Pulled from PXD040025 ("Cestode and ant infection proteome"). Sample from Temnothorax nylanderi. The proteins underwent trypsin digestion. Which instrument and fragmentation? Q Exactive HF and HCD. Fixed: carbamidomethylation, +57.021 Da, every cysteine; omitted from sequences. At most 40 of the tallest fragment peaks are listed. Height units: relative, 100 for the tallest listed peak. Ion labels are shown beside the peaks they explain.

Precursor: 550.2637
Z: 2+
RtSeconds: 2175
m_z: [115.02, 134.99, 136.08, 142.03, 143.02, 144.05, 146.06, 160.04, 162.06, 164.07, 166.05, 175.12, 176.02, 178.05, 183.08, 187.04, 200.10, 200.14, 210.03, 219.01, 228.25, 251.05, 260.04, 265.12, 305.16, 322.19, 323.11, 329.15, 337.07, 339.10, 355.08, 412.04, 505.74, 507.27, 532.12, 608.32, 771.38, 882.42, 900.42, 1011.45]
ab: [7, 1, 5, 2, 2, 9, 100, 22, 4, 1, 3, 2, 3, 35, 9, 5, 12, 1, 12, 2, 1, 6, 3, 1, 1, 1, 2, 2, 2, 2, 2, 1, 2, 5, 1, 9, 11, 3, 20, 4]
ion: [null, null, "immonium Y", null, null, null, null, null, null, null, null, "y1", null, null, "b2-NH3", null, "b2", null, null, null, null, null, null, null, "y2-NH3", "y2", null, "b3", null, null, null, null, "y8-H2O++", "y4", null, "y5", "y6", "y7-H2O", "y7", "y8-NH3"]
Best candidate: AQEYTGQFR [99%]
Modifications: none
Calculated monoisotopic mass: 1098.5094 Da
Error: +3.1 ppm
Cleavages seen: 6 of 8
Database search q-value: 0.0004
Measured neutral mass: 1098.513 Da
Residues whose order the peaks leave open: A1-Q2, G6-Q7